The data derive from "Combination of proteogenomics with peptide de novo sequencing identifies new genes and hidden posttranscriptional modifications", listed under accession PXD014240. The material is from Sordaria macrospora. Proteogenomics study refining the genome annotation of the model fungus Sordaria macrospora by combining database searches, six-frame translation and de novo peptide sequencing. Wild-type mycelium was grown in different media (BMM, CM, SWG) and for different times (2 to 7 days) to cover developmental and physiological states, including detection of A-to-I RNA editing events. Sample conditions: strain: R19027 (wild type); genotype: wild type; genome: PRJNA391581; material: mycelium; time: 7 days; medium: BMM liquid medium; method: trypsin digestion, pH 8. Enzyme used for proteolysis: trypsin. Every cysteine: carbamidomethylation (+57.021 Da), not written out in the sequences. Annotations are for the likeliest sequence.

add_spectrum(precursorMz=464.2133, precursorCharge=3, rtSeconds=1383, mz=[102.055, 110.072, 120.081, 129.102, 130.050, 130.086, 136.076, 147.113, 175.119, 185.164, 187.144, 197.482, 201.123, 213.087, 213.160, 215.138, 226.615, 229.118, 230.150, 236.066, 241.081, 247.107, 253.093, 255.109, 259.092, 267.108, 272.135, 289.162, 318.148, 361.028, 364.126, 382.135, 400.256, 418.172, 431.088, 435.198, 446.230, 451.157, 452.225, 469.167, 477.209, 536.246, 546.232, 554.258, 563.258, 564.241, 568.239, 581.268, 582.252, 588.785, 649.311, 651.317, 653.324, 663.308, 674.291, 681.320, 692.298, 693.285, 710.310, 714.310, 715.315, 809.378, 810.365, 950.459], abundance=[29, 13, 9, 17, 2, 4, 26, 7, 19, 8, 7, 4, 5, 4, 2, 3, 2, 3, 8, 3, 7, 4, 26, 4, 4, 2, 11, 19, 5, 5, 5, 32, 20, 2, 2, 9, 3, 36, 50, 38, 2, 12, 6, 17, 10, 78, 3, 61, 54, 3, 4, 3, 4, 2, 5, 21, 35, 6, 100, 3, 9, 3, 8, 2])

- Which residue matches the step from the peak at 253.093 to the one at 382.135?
  With a residue mass of 129.043, glutamate (E) matches the gap of 129.042.

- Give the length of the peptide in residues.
  It contains 11 residues.

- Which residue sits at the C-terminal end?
  R, arginine.

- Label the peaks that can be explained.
  175.119 y1 +R, 289.162 y2 +N, 452.225 y3 +Y, 226.615 y3²⁺, 581.268 y4 +E, 710.310 y5 +E, 809.378 y6 +V, 253.093 b2 +DH, 382.135 b3 +E, 469.167 b4 +S, 582.252 b5 +L, 681.320 b6 +V, 810.365 b7 +E, 272.135 y2-NH3, 435.198 y3-NH3, 563.258 y4-H2O, 692.298 y5-H2O, 693.285 y5-NH3, 364.126 b3-H2O, 451.157 b4-H2O, 564.241 b5-H2O, 663.308 b6-H2O, 554.258 a5, 653.324 a6, 185.164 int LV-CO, 201.123 int SL, 213.160 int LV, 229.118 int VE, 241.081 int EE-H2O, 259.092 int EE, 267.108 int HE, 102.055 imm. E, 110.072 imm. H, 136.076 imm. Y

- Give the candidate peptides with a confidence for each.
  DHESLVEEYNR, 99%

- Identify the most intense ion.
  m/z 710.310, ion y5, the last 5 residues (EEYNR), charge 1+.

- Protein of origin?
  Exocyst complex component SEC5 (SMACR_00854, A0A8S9A3H9), residues 297 to 307.